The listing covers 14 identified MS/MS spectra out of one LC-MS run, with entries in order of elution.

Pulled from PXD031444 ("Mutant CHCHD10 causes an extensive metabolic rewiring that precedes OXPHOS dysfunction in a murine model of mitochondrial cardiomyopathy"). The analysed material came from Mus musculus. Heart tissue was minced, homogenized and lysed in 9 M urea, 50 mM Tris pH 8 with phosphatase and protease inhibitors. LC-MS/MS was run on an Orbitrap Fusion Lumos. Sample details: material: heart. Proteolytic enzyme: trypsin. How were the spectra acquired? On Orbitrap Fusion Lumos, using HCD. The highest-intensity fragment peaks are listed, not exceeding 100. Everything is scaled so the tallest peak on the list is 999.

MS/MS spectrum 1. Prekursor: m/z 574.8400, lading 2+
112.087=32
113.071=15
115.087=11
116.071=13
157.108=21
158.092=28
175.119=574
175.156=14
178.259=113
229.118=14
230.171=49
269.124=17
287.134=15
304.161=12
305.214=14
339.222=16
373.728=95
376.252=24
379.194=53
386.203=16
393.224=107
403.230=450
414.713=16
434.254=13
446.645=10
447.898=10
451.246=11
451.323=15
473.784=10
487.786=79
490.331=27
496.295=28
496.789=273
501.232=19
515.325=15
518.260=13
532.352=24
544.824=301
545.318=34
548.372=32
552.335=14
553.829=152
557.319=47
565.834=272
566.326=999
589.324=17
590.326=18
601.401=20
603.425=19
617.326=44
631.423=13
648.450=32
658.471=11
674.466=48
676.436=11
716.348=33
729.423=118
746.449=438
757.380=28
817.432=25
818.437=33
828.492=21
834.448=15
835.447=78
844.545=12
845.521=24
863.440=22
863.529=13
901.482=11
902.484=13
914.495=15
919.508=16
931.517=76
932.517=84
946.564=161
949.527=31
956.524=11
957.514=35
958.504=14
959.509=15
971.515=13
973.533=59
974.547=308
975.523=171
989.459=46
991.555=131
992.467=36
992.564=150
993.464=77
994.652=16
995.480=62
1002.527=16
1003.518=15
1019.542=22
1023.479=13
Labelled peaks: y1+ +R = 175.119, y2+ +E = 304.161, y3+ +V = 403.230, y4+ +D = 518.260, y5+ +V = 617.326, b1+ +(tmtpro)-A = 376.252, b2+ +R = 532.352, b3+ +V = 631.423, b4+ +D = 746.449, b4++ = 373.728, b5+ +V = 845.521, b6++ +E = 487.786, y1-H2O+ = 157.108, y1-NH3+ = 158.092, y2-NH3+ = 287.134, y3-NH3+ = 386.203, y4-NH3+ = 501.232, b2-NH3+ = 515.325, b4-NH3+ = 729.423, b5-NH3+ = 828.492, a3+ = 603.425, prec-H2O++ = 565.834, prec-NH3++ = 566.326, int VE = 229.118, Imm-R-NH3 = 112.087, intact tag = 305.214
Plausible peptides:
1) (tmtpro)-ARVDVER (confidence 0.99)
Precursor error: +1.8 ppm; Taxon: Mus musculus

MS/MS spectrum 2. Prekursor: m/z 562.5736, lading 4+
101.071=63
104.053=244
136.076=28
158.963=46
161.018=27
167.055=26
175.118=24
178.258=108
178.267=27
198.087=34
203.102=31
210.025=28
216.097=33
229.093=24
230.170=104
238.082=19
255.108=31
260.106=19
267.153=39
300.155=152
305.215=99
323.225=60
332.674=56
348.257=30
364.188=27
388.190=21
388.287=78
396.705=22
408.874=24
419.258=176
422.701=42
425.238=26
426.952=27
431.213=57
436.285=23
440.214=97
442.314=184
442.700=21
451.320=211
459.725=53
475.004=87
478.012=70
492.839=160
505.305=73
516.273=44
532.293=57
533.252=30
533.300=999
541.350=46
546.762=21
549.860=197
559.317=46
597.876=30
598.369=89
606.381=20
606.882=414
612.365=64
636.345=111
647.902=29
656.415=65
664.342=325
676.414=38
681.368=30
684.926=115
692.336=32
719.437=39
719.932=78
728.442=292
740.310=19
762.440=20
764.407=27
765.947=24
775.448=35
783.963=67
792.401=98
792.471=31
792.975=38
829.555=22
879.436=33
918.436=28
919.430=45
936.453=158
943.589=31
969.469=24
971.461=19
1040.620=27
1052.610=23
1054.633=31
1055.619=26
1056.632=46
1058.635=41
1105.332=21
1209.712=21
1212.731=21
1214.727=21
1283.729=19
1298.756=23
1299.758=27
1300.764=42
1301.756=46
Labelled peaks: y1+ +K(tmtpro) = 451.320, y2++ +K(tmtpro) = 442.314, y3++ +T = 492.839, y4++ +N = 549.860, y5++ +N = 606.882, y6++ +V = 656.415, y7++ +G = 684.926, y8++ +S = 728.442, y9++ +Q = 792.471, b1+ +(tmtpro)-N = 419.258, b2+ +N = 533.300, b3+ +M = 664.342, b4+ +Q = 792.401, b5+ +S = 879.436, b6+ +G = 936.453, y4-NH3++ = 541.350, y5-H2O++ = 597.876, y5-NH3++ = 598.369, y6-NH3++ = 647.902, y7-NH3++ = 676.414, y8-H2O++ = 719.437, y8-NH3++ = 719.932, y9-NH3++ = 783.963, b2-NH3+ = 516.273, b6-H2O+ = 918.436, b6-NH3+ = 919.430, a2+ = 505.305, a3+ = 636.345, a4+ = 764.407, int QS-H2O = 198.087, int QS = 216.097, int NN = 229.093, int MQ = 260.106, int NNTK(tmtpro) = 762.440, Imm-Q = 101.071, Imm-M = 104.053, intact tag = 305.215, y9++ iso1 = 792.975
Plausible peptides:
1) (tmtpro)-NNMQSGVNNTK(tmtpro)K(tmtpro) (confidence 0.99)
Precursor error: +1.3 ppm; Taxon: Mus musculus

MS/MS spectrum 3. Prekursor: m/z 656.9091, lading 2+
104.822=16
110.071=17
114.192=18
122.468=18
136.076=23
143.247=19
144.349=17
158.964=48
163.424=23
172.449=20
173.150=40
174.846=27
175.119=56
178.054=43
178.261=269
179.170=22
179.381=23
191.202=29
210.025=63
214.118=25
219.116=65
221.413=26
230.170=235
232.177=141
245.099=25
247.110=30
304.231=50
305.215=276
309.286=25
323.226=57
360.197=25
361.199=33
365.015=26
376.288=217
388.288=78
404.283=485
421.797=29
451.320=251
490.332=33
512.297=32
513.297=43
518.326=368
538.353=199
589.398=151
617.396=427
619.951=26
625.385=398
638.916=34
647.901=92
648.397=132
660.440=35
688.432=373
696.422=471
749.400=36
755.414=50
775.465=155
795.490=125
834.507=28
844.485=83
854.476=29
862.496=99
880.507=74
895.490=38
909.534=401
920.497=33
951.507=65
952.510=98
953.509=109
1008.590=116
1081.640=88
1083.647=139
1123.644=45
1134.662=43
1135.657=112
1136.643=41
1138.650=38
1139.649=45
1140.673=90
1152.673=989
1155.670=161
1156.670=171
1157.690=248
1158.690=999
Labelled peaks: y1+ +K(tmtpro) = 451.320, y2+ +S = 538.353, y3+ +S = 625.385, y4+ +A = 696.422, y5+ +V = 795.490, y6+ +N = 909.534, b1+ +(tmtpro)-V = 404.283, b2+ +N = 518.326, b3+ +V = 617.396, b4+ +A = 688.432, b5+ +S = 775.465, b6+ +S = 862.496, b6-H2O+ = 844.485, a1+ = 376.288, a2+ = 490.332, a3+ = 589.398, a4+ = 660.440, a6+ = 834.507, prec-H2O++ = 647.901, prec-NH3++ = 648.397, int NV = 214.118, intact tag = 305.215
Plausible peptides:
1) (tmtpro)-VNVASSK(tmtpro) (confidence 0.99)
Precursor error: +2.2 ppm; Taxon: Mus musculus

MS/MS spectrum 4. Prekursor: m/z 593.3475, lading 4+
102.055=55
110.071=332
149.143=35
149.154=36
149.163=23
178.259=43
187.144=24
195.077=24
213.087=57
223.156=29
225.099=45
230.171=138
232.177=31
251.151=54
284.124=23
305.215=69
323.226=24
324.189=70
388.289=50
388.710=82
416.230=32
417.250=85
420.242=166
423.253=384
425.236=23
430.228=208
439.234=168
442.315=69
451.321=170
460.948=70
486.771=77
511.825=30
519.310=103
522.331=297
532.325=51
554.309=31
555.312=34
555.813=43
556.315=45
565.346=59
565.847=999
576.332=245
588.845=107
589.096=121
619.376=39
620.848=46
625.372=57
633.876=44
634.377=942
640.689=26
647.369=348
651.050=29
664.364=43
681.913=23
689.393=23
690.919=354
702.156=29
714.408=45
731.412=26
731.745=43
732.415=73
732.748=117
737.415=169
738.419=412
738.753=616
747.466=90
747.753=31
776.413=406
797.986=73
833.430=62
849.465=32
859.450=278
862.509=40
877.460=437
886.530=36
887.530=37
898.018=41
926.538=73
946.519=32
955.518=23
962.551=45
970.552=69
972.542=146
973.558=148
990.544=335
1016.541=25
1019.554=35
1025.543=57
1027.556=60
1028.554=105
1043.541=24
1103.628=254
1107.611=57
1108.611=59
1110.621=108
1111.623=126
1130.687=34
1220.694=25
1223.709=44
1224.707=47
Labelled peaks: y1+ +K(tmtpro) = 451.321, y2++ +K(tmtpro) = 442.315, y3++ +C(cam) = 522.331, y4+ +S = 1130.687, y4++ = 565.847, y5++ +H = 634.377, y5+++ = 423.253, y6++ +L = 690.919, y6+++ = 460.948, y7++ +L = 747.466, y8++ +T = 797.986, y8+++ = 532.325, y9++ +E = 862.509, y10++ +A = 898.018, y11++ +G = 926.538, y12+++ +V = 651.050, b1+ +(tmtpro)-D = 420.242, b2+ +V = 519.310, b3+ +G = 576.332, b4+ +A = 647.369, b5+ +E = 776.413, b6+ +T = 877.460, b7+ +L = 990.544, b8+ +L = 1103.628, b9++ +H = 620.848, b10++ +S = 664.364, b12+++ +C(cam)K(tmtpro) = 640.689, y5-H2O++ = 625.372, y6-H2O++ = 681.913, b6-H2O+ = 859.450, b7-H2O+ = 972.542, a4+ = 619.376, a6+ = 849.465, a7+ = 962.551, prec-H2O++++ = 588.845, prec-NH3++++ = 589.096, int LH-CO = 223.156, int HS = 225.099, int LH = 251.151, Imm-E = 102.055, Imm-H = 110.071, intact tag = 305.215
Plausible peptides:
1) (tmtpro)-DVGAETLLHSC(cam)K(tmtpro)K(tmtpro) (confidence 0.99)
Precursor error: +2.1 ppm; Taxon: Mus musculus

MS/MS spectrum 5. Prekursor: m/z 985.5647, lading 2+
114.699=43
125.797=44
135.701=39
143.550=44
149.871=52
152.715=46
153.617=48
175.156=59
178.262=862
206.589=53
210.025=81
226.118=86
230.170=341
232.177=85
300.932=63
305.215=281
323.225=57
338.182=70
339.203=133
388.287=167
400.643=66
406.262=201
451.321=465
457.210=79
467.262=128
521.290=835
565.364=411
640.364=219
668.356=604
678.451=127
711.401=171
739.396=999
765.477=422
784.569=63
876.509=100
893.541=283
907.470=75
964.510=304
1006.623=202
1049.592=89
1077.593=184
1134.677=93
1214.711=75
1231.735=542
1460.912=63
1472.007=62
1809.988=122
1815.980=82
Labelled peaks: y1+ +K(tmtpro) = 451.321, y2+ +N = 565.364, y3+ +L = 678.451, y4+ +S = 765.477, y5+ +Q = 893.541, y6+ +L = 1006.623, y7+ +Q = 1134.677, y8+ +P = 1231.735, b1+ +(tmtpro)-T = 406.262, b2+ +D = 521.290, b3+ +F = 668.356, b4+ +A = 739.396, b6+ +PQ = 964.510, b7+ +L = 1077.593, y5-NH3+ = 876.509, y8-NH3+ = 1214.711, a3+ = 640.364, a4+ = 711.401, a7+ = 1049.592, int PQ = 226.118, int PQL = 339.203, int PQLQ = 467.262, intact tag = 305.215
Plausible peptides:
1) (tmtpro)-TDFAPQLQSLNK(tmtpro) (confidence 0.99)
Precursor error: +1.0 ppm; Taxon: Mus musculus

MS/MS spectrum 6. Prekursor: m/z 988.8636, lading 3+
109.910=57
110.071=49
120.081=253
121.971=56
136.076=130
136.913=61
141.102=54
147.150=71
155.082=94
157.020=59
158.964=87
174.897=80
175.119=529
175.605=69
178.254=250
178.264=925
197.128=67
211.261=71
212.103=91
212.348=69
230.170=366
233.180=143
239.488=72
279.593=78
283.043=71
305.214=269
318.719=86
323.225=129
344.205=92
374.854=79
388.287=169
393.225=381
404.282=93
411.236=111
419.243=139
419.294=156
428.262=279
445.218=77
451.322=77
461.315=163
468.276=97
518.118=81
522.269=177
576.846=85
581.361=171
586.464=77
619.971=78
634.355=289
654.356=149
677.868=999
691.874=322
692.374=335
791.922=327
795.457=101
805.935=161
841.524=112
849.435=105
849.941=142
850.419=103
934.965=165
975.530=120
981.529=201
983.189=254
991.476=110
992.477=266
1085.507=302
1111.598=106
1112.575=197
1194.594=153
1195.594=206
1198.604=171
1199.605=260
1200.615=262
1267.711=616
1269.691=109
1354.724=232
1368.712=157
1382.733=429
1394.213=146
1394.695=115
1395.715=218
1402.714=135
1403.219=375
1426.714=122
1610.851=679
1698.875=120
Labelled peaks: y1+ +R = 175.119, y3+ +AF = 393.225, y4+ +E = 522.269, y9+ = 1354.724, y9++ = 677.868, y11++ +LD = 791.922, b1+ +(tmtpro)-R = 461.315, b8++ = 576.846, b9+ +D = 1267.711, b9++ = 634.355, b10+ +D = 1382.733, b10++ = 691.874, b12+ +LD = 1610.851, b12++ = 805.935, b13++ +S = 849.435, b6-NH3+ = 841.524, prec-NH3+++ = 983.189, Imm-F = 120.081, intact tag = 305.214, b10++ iso1 = 692.374, b13++ iso1 = 849.941
Plausible peptides:
1) (tmtpro)-RGIGGIFFDDLDSPSK(tmtpro)EEAFR (confidence 0.90)
Precursor error: +1.7 ppm; Taxon: Mus musculus

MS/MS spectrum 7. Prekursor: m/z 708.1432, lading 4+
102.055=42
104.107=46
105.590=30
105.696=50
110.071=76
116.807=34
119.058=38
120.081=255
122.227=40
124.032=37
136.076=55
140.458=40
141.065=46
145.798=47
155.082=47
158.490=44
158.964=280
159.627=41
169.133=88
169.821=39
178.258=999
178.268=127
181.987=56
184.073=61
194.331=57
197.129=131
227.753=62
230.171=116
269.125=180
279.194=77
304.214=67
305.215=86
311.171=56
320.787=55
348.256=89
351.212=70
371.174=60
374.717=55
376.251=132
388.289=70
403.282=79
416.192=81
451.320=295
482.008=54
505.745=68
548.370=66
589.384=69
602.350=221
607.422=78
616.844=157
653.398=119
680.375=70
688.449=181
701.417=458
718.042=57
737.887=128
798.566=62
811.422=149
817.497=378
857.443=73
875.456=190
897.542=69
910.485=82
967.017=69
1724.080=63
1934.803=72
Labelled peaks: y2+ +K(tmtpro)R = 607.422, y2++ = 304.214, y14++ = 967.017, b1+ +(tmtpro)-A = 376.251, b3+ +PE = 602.350, b4+ +V = 701.417, b6+ +PV = 897.542, a1+ = 348.256, Imm-E = 102.055, Imm-F = 120.081, Imm-Y = 136.076, intact tag = 305.215
Plausible peptides:
1) (tmtpro)-APEVPVIAGAFC(cam)YDVTLDK(tmtpro)R (confidence 0.90)
Precursor error: +1.6 ppm; Taxon: Mus musculus

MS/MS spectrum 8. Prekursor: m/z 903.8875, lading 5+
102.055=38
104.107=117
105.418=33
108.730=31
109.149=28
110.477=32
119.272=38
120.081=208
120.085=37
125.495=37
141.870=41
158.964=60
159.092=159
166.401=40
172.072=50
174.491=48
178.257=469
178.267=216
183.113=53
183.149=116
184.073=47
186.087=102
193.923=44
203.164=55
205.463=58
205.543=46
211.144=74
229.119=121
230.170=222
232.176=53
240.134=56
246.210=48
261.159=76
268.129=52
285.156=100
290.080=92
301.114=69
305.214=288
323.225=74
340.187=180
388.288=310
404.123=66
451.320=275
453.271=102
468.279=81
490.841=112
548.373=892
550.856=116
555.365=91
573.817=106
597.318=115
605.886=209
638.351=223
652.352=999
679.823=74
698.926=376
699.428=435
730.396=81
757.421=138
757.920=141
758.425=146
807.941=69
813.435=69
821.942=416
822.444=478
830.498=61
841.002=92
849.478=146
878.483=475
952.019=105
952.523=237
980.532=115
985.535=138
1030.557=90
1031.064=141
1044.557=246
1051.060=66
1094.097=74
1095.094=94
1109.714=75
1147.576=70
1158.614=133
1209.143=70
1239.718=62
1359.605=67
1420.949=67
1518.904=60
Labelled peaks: y1+ +K(tmtpro) = 451.320, y2+ +P = 548.373, y3++ +K(tmtpro) = 490.841, y4+ +E = 1109.714, y4++ = 555.365, y5++ +T = 605.886, y6++ +W = 698.926, y9++ +NGI = 841.002, y11++ +C(cam)E = 985.535, y12++ +M = 1051.060, b1+ +(tmtpro)-Y = 468.279, b2+ +E = 597.318, b5++ +C(cam)NK(tmtpro) = 652.352, b7++ +PL = 757.421, b8++ +E = 821.942, b9++ +L = 878.483, b10++ +F = 952.019, b11++ +G = 980.532, b12++ +Q = 1044.557, b13++ +V = 1094.097, b14++ +E = 1158.614, b8-NH3++ = 813.435, int NG = 172.072, int PL-CO = 183.149, int GQ = 186.087, int PL = 211.144, int VE = 229.119, int LF = 261.159, int GQV = 285.156, int EC(cam) = 290.080, int ENG = 301.114, int PLE = 340.187, int EC(cam)N = 404.123, int PLEL = 453.271, int WTEK(tmtpro) = 849.478, Imm-E = 102.055, Imm-F = 120.081, Imm-W = 159.092, intact tag = 305.214, y6++ iso1 = 699.428, b7++ iso1 = 757.920, b7++ iso2 = 758.425, b8++ iso1 = 822.444, b10++ iso1 = 952.523
Plausible peptides:
1) (tmtpro)-YEC(cam)NK(tmtpro)PLELFGQVEVMC(cam)ENGIWTEK(tmtpro)PK(tmtpro) (confidence 0.99)
Precursor error: +4.8 ppm; Taxon: Mus musculus

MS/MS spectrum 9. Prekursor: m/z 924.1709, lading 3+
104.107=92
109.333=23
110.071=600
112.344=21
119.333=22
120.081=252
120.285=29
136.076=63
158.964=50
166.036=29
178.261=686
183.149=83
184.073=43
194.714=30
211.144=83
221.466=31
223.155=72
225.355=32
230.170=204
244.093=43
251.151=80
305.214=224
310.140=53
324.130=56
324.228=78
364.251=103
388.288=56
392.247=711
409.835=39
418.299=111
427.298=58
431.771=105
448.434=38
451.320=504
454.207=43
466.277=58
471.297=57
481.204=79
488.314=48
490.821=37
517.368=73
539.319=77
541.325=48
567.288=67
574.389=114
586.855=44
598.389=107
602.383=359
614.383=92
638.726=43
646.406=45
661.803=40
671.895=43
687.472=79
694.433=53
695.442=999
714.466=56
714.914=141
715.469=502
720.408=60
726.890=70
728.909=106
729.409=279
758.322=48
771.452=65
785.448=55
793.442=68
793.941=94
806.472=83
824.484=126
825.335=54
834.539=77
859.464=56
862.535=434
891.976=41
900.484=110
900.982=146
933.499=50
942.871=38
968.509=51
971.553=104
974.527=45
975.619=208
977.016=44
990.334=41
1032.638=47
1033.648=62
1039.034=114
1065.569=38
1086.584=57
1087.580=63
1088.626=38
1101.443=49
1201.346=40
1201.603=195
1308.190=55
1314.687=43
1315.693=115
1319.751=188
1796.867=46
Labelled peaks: y1+ +K(tmtpro) = 451.320, y2+ +F = 598.389, y3+ +P = 695.442, y4+ +E = 824.484, y5+ +F = 971.553, y6+ +D = 1086.584, y7+ +D = 1201.603, y8+ +I = 1314.687, b1+ +(tmtpro)-S = 392.247, b3+ +PI = 602.383, b4+ +I = 715.469, b5+ +F = 862.535, b6+ +I = 975.619, b7+ +G = 1032.638, b10+ +TGE = 1319.751, b11++ +H = 728.909, b12++ +I = 785.448, b14++ +DD = 900.484, y4-H2O+ = 806.472, a1+ = 364.251, a3+ = 574.389, a4+ = 687.472, a5+ = 834.539, int PI-CO = 183.149, int PI = 211.144, int HI-CO = 223.155, int HI = 251.151, int GEH = 324.130, int PII = 324.228, int PIIF = 471.297, int HIDD = 481.204, Imm-H = 110.071, Imm-F = 120.081, intact tag = 305.214, b14++ iso1 = 900.982, y6+ iso1 = 1087.580
Plausible peptides:
1) (tmtpro)-SPIIFIGTGEHIDDFEPFK(tmtpro) (confidence 0.99)
Precursor error: +1.2 ppm

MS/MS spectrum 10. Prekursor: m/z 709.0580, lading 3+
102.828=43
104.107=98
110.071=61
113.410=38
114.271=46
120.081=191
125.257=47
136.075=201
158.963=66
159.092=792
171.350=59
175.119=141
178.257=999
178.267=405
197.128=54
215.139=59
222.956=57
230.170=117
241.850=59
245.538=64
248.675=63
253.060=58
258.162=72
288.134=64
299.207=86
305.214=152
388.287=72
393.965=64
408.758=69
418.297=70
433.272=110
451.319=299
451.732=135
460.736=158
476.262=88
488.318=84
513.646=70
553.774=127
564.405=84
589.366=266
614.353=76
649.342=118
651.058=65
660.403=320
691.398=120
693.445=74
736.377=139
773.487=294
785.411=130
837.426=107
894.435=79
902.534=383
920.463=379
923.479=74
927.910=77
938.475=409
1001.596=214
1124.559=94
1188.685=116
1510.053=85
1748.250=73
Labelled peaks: y1+ +R = 175.119, y4+ +TVI = 488.318, y5+ +T = 589.366, y6+ +A = 660.403, y7+ +L = 773.487, y8+ +E = 902.534, y9+ +V = 1001.596, b1+ +(tmtpro)-Q = 433.272, b3+ +TD = 649.342, b4+ +S = 736.377, b5+ +T = 837.426, b6+ +T = 938.475, b7+ +W = 1124.559, b6-H2O+ = 920.463, int TW = 288.134, Imm-W = 159.092, intact tag = 305.214
Plausible peptides:
1) (tmtpro)-QTDSTTWVELATTVIR (confidence 0.99)
Precursor error: +6.3 ppm; Taxon: Mus musculus

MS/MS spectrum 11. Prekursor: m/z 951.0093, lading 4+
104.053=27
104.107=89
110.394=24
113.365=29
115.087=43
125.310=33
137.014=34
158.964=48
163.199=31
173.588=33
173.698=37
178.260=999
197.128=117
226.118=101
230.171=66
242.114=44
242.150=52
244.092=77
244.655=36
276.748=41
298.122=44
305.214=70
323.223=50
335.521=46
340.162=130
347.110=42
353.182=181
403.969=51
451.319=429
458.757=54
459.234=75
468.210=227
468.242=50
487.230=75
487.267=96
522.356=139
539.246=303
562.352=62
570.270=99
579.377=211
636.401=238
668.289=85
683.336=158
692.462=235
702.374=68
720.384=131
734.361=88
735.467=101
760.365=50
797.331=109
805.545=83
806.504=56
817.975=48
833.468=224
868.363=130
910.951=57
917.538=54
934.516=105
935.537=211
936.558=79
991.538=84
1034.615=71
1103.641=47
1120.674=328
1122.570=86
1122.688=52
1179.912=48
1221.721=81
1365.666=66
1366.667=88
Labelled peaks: y1+ +K(tmtpro) = 451.319, y2+ +Q = 579.377, y3+ +L = 692.462, y4+ +I = 805.545, y7+ +PSM = 1120.674, y8+ +T = 1221.721, b4+ = 720.384, b5+ +L = 833.468, b6+ +T = 934.516, b7+ +G = 991.538, b8+ +M = 1122.570, b10+ +NE = 1365.666, y2-NH3+ = 562.352, y7-NH3+ = 1103.641, b4-H2O+ = 702.374, int PQN = 340.162, int PQNF = 487.230, Imm-M = 104.053, intact tag = 305.214, b10+ iso1 = 1366.667
Plausible peptides:
1) (tmtpro)-EQGTLTGMNETSATLIAAPQNFTPSMILQK(tmtpro) (confidence 0.90)
Precursor error: +2.5 ppm; Taxon: Mus musculus

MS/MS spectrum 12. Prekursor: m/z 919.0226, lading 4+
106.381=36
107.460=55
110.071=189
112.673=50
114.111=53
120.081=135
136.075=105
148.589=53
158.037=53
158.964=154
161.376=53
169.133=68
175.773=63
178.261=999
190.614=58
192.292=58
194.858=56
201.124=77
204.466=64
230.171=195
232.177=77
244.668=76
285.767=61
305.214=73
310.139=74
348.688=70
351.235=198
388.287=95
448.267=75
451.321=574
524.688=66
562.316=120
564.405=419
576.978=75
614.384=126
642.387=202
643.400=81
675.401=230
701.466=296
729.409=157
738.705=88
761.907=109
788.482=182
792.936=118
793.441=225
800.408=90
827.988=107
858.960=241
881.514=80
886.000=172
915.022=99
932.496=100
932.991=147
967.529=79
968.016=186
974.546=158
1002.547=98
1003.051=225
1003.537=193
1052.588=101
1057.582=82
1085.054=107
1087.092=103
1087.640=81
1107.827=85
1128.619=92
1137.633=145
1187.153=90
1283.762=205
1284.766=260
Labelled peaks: y1+ +K(tmtpro) = 451.321, y2+ +L = 564.405, y3+ +H = 701.466, y3++ = 351.235, y7+ = 1087.640, y9+ +PV = 1283.762, y9++ = 642.387, b3+ +(tmtpro)-GAE = 562.316, b4+ +I = 675.401, b5+ +L = 788.482, b7+ +AD = 974.546, b10++ +TFK(tmtpro) = 827.988, b13++ +DYA = 1002.547, b8-H2O+ = 1057.582, b15-NH3++ = 1087.092, b17-NH3++ = 1187.153, Imm-H = 110.071, Imm-F = 120.081, Imm-Y = 136.075, intact tag = 305.214, b13++ iso1 = 1003.051, y9+ iso1 = 1284.766
Plausible peptides:
1) (tmtpro)-GAEILADTFK(tmtpro)DYAVSTVPVADSLHLK(tmtpro) (confidence 0.90)
Precursor error: +0.5 ppm; Taxon: Mus musculus

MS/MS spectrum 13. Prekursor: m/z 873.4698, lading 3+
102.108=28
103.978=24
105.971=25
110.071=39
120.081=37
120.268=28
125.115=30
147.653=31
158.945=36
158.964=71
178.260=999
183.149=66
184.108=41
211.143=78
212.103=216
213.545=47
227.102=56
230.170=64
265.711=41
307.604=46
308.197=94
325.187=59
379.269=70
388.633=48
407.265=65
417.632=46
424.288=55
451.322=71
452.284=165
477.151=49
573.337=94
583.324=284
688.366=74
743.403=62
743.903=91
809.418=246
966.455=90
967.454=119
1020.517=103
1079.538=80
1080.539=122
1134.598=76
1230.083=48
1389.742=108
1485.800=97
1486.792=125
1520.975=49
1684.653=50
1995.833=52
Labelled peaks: y5+ = 573.337, y6+ +D = 688.366, y8+ +YD = 966.455, y9+ +L = 1079.538, y13+ = 1485.800, y13++ = 743.403, b1+ +(tmtpro)-F = 452.284, b2+ +M = 583.324, b4+ +PE = 809.418, b6+ +PN = 1020.517, a1+ = 424.288, int LPP = 308.197, int PNL = 325.187, int PPLV = 407.265, Imm-F = 120.081, y13++ iso1 = 743.903, y13+ iso1 = 1486.792
Plausible peptides:
1) (tmtpro)-FMPEPNLPPLVLYDDTSLPR (confidence 0.90)
Precursor error: +3.4 ppm; Taxon: Mus musculus

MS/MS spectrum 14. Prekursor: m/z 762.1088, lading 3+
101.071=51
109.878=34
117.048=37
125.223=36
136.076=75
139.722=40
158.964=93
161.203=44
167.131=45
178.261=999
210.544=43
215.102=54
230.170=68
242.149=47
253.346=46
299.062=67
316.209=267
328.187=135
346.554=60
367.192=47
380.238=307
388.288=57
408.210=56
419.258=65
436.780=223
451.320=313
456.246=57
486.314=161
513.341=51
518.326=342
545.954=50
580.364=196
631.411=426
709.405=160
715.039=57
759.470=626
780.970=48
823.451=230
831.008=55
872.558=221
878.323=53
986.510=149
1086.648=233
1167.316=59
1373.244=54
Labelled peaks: y1+ +K(tmtpro) = 451.320, y2+ +E = 580.364, y3+ +E = 709.405, y4+ +N = 823.451, y5+ +Y = 986.510, b1+ +(tmtpro)-N = 419.258, b2+ +V = 518.326, b3+ +I = 631.411, b4+ +Q = 759.470, b5+ +L = 872.558, b7+ +VD = 1086.648, int VD = 215.102, int IQ = 242.149, int LVD = 328.187, int QLVD = 456.246, Imm-Q = 101.071, Imm-Y = 136.076
Plausible peptides:
1) (tmtpro)-NVIQLVDVLYNEEK(tmtpro) (confidence 0.99)
Precursor error: +3.2 ppm